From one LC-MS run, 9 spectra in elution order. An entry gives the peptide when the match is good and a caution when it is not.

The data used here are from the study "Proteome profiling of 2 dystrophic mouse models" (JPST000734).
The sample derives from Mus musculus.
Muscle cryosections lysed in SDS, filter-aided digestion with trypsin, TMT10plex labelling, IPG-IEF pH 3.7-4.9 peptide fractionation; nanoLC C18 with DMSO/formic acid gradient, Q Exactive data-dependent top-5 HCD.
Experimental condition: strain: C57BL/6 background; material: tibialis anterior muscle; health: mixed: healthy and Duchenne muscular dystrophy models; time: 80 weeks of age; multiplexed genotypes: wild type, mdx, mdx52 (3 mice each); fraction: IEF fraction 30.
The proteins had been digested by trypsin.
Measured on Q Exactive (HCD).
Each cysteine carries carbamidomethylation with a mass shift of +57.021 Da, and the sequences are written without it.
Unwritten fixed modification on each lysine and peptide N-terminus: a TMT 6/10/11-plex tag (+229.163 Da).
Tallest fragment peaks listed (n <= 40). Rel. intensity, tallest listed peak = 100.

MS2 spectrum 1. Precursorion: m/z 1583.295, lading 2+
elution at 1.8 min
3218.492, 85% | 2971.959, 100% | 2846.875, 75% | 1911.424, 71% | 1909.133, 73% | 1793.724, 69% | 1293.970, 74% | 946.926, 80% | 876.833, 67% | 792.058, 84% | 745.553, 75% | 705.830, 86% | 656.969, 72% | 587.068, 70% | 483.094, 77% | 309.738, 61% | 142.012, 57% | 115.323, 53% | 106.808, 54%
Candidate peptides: none found

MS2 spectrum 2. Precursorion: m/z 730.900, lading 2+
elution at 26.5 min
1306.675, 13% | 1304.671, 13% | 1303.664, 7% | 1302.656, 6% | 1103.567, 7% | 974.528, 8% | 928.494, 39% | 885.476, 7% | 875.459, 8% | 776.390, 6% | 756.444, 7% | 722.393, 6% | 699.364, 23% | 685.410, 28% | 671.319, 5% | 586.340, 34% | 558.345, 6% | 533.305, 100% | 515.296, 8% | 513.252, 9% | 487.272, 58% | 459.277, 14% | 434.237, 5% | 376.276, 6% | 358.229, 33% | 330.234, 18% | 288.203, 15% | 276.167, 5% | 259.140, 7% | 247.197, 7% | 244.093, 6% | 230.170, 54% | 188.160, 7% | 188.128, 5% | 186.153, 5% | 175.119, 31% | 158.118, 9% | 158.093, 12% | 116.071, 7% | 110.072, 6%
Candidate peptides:
1) QEVVAGDVGTTR (prob. 99%)
Assigned peaks:
| m/z | ion |
|---|---|
| 533.31 | y_5 |
| 487.27 | b_2 |
| 230.17 | cleaved tag |
| 928.49 | b_7 |
| 586.34 | b_3 |
| 358.23 | b_1 |
| 175.12 | y_1 |
| 685.41 | b_4 |
| 330.23 | a_1 |
| 459.28 | a_2 |
| 158.09 | y_1-NH3 |
| 875.46 | y_9 |
| 974.53 | y_10 |
| 515.30 | y_5-H2O |
| 1103.57 | y_11 |
| 756.44 | b_5 |
| 259.14 | y_2-NH3 |
| 558.35 | a_3 |
| 244.09 | int AGD |
| 776.39 | y_8 |
| 722.39 | p-NH3 2+ |
| 434.24 | y_4 |
| 276.17 | y_2 |

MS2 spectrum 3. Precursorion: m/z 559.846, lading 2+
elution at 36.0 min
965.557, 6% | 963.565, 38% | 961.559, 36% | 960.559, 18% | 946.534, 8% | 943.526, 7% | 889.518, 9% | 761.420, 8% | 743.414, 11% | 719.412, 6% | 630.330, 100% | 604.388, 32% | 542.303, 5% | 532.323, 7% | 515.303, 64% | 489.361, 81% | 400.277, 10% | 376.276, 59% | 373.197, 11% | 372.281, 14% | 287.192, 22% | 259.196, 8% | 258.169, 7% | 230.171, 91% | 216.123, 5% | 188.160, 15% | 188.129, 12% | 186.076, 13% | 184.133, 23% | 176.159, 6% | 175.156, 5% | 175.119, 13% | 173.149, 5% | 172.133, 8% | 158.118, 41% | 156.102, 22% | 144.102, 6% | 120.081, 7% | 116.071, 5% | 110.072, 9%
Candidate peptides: unassigned

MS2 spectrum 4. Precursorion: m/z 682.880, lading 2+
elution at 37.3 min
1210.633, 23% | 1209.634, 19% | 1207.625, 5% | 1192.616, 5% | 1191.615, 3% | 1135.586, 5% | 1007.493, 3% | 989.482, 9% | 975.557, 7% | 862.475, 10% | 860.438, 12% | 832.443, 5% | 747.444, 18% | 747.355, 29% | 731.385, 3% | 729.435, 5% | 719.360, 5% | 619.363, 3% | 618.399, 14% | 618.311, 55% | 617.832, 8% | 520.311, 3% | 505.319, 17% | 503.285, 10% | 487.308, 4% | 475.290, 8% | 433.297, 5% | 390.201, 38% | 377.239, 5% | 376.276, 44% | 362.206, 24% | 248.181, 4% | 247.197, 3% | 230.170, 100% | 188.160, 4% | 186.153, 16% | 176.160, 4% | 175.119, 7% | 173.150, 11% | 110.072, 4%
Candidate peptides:
1) CLDEIEK (prob. 99%)
Assigned peaks:
| m/z | ion |
|---|---|
| 230.17 | cleaved tag |
| 618.31 | b_3 |
| 376.28 | y_1 |
| 390.20 | b_1 |
| 747.36 | b_4 |
| 362.21 | a_1 |
| 747.44 | y_4 |
| 505.32 | y_2 |
| 618.40 | y_3 |
| 860.44 | b_5 |
| 503.29 | b_2 |
| 862.48 | y_5 |
| 989.48 | b_6 |
| 475.29 | a_2 |
| 975.56 | y_6 |
| 719.36 | a_4 |
| 729.44 | y_4-H2O |
| 832.44 | a_5 |
| 487.31 | y_2-H2O |

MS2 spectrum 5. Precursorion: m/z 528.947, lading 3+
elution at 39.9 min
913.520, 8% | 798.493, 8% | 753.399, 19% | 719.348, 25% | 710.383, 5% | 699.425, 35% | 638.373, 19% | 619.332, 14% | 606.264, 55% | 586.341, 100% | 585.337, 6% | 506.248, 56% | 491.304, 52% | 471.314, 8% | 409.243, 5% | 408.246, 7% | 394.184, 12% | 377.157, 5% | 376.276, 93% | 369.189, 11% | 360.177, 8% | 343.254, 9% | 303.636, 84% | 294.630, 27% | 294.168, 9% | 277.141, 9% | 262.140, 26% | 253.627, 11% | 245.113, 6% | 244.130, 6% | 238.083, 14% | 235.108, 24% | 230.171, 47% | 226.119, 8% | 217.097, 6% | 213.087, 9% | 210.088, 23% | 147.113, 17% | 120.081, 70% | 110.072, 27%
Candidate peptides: unknown

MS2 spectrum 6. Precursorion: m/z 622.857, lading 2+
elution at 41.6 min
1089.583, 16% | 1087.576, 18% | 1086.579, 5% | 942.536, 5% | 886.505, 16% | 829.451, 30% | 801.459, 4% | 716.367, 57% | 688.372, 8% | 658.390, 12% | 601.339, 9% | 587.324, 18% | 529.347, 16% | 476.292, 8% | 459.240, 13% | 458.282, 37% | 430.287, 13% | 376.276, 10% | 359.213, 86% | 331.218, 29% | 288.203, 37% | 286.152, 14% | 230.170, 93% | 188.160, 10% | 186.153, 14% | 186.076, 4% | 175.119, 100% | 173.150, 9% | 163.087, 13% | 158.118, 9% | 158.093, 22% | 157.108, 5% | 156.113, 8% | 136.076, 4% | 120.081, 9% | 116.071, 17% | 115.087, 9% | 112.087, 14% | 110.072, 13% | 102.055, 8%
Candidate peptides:
1) EVEELLQR (prob. 95%)
Assigned peaks:
| m/z | ion |
|---|---|
| 175.12 | y_1 |
| 230.17 | cleaved tag |
| 359.21 | b_1 |
| 716.37 | b_4 |
| 458.28 | b_2 |
| 829.45 | b_5 |
| 331.22 | a_1 |
| 158.09 | y_1-NH3 |
| 587.32 | b_3 |
| 529.35 | y_4 |
| 886.51 | y_7 |
| 112.09 | imm R-NH3 |
| 286.15 | y_2-NH3 |
| 430.29 | a_2 |
| 658.39 | y_5 |
| 688.37 | a_4 |
| 102.06 | imm E |
| 157.11 | y_1-H2O |
| 942.54 | b_6 |
| 801.46 | a_5 |

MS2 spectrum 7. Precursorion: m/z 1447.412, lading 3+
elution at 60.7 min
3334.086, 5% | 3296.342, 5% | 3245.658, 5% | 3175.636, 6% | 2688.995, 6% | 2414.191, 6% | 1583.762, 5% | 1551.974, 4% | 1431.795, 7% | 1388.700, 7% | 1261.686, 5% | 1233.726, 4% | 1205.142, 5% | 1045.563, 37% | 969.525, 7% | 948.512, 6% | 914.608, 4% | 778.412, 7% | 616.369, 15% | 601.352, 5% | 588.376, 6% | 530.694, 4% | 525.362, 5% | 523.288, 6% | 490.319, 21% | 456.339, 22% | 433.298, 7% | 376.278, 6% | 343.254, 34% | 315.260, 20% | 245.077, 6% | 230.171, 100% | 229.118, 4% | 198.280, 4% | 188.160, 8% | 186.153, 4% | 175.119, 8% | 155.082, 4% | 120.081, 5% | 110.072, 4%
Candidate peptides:
1) ILCPGGEGFRPNPITVILEDIDECQELPGLCQGGK (prob. 90%)
Assigned peaks:
| m/z | ion |
|---|---|
| 230.17 | cleaved tag |
| 1045.56 | y_8 |
| 343.25 | b_1 |
| 456.34 | b_2 |
| 490.32 | y_3 |
| 315.26 | a_1 |
| 616.37 | b_3 |
| 969.53 | b_16 2+ |
| 433.30 | y_2 |
| 778.41 | y_5 |
| 376.28 | y_1 |
| 948.51 | y_7 |
| 245.08 | int ED |
| 523.29 | y_8 2+ |
| 588.38 | a_3 |
| 601.35 | y_4-NH3 |
| 120.08 | imm F |
| 155.08 | int PG |
| 229.12 | int DI |

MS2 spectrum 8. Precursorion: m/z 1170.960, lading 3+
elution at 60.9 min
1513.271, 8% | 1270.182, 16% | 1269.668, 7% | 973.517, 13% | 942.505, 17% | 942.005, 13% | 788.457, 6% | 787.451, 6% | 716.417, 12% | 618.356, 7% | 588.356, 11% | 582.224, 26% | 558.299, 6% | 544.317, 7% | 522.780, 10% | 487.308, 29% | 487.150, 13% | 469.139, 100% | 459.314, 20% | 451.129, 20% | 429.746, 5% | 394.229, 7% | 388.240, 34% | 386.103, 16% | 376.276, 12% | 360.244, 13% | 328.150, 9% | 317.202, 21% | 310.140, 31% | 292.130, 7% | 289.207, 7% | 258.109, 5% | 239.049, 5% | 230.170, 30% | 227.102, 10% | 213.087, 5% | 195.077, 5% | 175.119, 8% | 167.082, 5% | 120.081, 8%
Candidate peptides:
1) SAVTQAADAALATVEPVAQAAEELRAETAALSR (prob. 90%)
Assigned peaks:
| m/z | ion |
|---|---|
| 388.24 | b_2 |
| 230.17 | cleaved tag |
| 487.31 | b_3 |
| 317.20 | b_1 |
| 459.31 | a_3 |
| 942.51 | y_18 2+ isotope |
| 360.24 | a_2 |
| 942.01 | y_18 2+ |
| 973.52 | b_8 |
| 716.42 | b_5 |
| 588.36 | b_4 |
| 175.12 | y_1 |
| 289.21 | a_1 |
| 618.36 | y_6 |
| 544.32 | y_10 2+ |
| 787.45 | b_6 |
| 258.11 | int AAD |

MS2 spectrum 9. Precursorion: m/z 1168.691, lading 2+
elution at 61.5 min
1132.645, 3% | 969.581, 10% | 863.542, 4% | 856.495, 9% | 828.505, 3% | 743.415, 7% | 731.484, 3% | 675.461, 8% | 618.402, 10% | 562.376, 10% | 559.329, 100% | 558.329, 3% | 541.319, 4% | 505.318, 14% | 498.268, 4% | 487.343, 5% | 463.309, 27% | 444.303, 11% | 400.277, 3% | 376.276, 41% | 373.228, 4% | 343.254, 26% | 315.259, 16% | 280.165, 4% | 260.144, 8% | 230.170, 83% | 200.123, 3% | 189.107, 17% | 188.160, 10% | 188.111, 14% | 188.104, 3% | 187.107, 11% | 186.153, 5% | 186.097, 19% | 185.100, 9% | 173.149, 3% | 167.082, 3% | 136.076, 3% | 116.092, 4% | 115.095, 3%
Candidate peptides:
1) LTDPSLLYLEVSTLVSK (prob. 99%)
Assigned peaks:
| m/z | ion |
|---|---|
| 559.33 | b_3 |
| 230.17 | cleaved tag |
| 376.28 | y_1 |
| 463.31 | y_2 |
| 343.25 | b_1 |
| 315.26 | a_1 |
| 444.30 | b_2 |
| 187.11 | int VS |
| 562.38 | y_3 |
| 969.58 | b_7 |
| 856.50 | b_6 |
| 675.46 | y_4 |
| 743.42 | b_5 |
| 863.54 | y_6 |
| 541.32 | b_3-H2O |
| 828.51 | a_6 |
| 1132.65 | b_8 |
| 136.08 | imm Y |